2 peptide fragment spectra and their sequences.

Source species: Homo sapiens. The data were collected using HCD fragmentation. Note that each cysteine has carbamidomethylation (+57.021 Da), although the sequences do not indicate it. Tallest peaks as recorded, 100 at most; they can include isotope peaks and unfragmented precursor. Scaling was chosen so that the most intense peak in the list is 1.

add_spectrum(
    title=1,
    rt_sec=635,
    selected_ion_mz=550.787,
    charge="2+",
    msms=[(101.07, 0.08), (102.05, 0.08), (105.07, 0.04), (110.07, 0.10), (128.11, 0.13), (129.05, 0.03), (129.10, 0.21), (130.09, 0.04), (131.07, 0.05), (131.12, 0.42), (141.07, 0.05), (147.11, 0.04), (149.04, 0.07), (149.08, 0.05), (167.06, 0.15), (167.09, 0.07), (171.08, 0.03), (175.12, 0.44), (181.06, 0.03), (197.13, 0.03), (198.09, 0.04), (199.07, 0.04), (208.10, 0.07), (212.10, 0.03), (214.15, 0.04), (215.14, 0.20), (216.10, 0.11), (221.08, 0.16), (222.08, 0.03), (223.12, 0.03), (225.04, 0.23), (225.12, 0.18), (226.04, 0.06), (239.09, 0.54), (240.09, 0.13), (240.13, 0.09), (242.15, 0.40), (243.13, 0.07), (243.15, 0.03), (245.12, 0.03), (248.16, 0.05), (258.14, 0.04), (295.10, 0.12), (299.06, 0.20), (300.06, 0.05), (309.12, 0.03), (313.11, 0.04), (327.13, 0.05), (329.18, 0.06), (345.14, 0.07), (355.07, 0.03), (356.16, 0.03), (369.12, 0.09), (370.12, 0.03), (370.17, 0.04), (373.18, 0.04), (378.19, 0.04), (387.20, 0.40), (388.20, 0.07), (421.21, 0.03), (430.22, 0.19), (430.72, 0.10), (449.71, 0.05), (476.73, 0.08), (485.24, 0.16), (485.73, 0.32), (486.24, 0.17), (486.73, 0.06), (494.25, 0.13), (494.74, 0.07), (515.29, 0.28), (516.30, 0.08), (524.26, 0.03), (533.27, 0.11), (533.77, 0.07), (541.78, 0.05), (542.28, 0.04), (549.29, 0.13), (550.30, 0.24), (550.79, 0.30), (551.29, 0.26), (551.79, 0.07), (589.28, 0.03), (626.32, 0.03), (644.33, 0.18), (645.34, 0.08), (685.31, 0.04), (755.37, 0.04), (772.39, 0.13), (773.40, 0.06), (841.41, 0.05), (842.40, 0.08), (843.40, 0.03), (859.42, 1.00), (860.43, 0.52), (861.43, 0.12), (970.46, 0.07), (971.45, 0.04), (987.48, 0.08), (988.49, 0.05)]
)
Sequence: IQSQEKPDR
Match probability: 99%
Chemical formula: C45H77N15O17 | Backbone bonds with an ion: 7 of 8
Labelled peaks: immonium Q = 101.07 | immonium E = 102.05 | y1 = 175.12 | internal QS-18 = 198.09 | a2 = 214.15 | internal QS = 216.10 | b2-17 = 225.12 | internal EK-18 = 240.13 | b2 = 242.15 | b2+i = 243.15 | internal EK = 258.14 | internal SQE-18 = 327.13 | b3 = 329.18 | internal SQE = 345.14 | y3-17 = 370.17 | y6-17^2 = 378.19 | y3 = 387.20 | y3+i = 388.20 | y7-18^2 = 421.21 | y7^2 = 430.22 | y7^2+i = 430.72 | y8-18^2 = 485.24 | y8-17^2 = 485.73 | y8-17^2+i = 486.24 | y8^2 = 494.25 | y8^2+i = 494.74 | y4 = 515.29 | y4+i = 516.30 | p-18^2 = 541.78 | p-18^2+i = 542.28 | p^2 = 550.79 | p^2+i = 551.29 | y5-18 = 626.32 | y5 = 644.33 | y5+i = 645.34 | y6-17 = 755.37 | y6 = 772.39 | y6+i = 773.40 | y7-18 = 841.41 | y7-17 = 842.40 | y7 = 859.42 | y7+i = 860.43 | y7+2i = 861.43 | y8-17 = 970.46 | y8-17+i = 971.45 | y8 = 987.48

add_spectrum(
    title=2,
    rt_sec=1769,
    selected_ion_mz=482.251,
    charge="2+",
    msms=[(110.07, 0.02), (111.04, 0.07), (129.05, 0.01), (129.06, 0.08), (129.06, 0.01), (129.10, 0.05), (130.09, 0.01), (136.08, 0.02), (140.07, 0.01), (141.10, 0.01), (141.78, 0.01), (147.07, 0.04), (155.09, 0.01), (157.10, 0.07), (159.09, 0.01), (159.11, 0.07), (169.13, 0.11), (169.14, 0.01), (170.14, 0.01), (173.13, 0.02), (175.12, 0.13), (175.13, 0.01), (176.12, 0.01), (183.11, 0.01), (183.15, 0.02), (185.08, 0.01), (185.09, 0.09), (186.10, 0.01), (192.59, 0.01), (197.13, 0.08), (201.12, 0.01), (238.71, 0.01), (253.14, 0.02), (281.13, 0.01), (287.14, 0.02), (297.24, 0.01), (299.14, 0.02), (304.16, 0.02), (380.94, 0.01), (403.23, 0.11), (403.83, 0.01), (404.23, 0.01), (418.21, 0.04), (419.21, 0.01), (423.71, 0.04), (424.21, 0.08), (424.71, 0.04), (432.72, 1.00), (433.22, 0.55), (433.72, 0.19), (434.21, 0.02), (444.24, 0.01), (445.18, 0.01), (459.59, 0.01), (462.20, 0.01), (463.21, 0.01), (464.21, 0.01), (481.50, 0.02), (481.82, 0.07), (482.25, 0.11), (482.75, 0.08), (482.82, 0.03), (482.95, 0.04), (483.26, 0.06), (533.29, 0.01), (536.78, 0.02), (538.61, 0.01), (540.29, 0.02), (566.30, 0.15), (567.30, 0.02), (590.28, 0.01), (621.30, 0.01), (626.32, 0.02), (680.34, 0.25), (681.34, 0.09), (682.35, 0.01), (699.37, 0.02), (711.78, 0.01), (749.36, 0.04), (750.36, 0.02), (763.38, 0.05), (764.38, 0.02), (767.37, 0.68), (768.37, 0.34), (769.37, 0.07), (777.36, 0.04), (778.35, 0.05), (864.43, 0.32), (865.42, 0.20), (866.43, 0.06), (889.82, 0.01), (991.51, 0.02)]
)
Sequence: VPSNYVER
Match probability: 99%
Chemical formula: C42H66N12O14 | Backbone bonds with an ion: 7 of 7
Labelled peaks: immonium Y = 136.08 | internal PS-28 = 157.10 | a2 = 169.13 | a2+i = 170.14 | y1 = 175.12 | y1+i = 176.12 | internal PS = 185.09 | internal PS+i = 186.10 | b2 = 197.13 | internal PSN-18 = 281.13 | y2-17 = 287.14 | internal PSN = 299.14 | y2 = 304.16 | y3 = 403.23 | y3+i = 404.23 | y7-18^2 = 423.71 | y7-17^2 = 424.21 | y7-17^2+i = 424.71 | y7^2 = 432.72 | y7^2+i = 433.22 | y7^2+2i = 433.72 | internal PSNY = 462.20 | internal SNYV = 464.21 | p^2 = 482.25 | p^2+i = 482.75 | p^2+2i = 483.26 | y4 = 566.30 | y4+i = 567.30 | y5 = 680.34 | y5+i = 681.34 | y6-18 = 749.36 | y6-18+i = 750.36 | y6 = 767.37 | y6+i = 768.37 | y6+2i = 769.37 | y7 = 864.43 | y7+i = 865.42 | y7+2i = 866.43